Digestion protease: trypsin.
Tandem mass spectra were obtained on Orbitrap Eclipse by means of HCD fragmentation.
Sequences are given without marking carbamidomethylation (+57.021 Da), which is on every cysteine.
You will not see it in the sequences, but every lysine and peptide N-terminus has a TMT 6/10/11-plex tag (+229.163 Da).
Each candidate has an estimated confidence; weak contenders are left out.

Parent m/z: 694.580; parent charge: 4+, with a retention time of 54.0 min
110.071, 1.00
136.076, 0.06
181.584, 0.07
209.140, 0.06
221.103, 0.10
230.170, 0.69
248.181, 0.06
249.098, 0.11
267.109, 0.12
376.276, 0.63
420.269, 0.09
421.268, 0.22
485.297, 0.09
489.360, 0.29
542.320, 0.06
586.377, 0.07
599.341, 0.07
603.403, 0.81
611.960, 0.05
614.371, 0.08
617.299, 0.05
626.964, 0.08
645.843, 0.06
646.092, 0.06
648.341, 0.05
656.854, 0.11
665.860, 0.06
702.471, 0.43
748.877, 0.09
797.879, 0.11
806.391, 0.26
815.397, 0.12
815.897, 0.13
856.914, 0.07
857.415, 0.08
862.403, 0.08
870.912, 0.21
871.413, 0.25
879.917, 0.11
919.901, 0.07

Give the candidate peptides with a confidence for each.
* KNGT[Phospho]QNNDS[Phospho]DDEHVNLK [0.99]

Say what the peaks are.
110.071 (imm. H); 603.403 (y3); 230.170 (tag ion); 376.276 (y1); 702.471 (y4); 489.360 (y2); 421.268 (b4-98(2+)); 267.109 (internal EH); 656.854 (b8-98(2+)); 249.098 (internal EH-18); 420.269 (y5(2+)); 485.297 (b5-98(2+)); 586.377 (y3-17); 599.341 (b7-98(2+)); 919.901 (b12-98(2+)); 542.320 (b6-98(2+))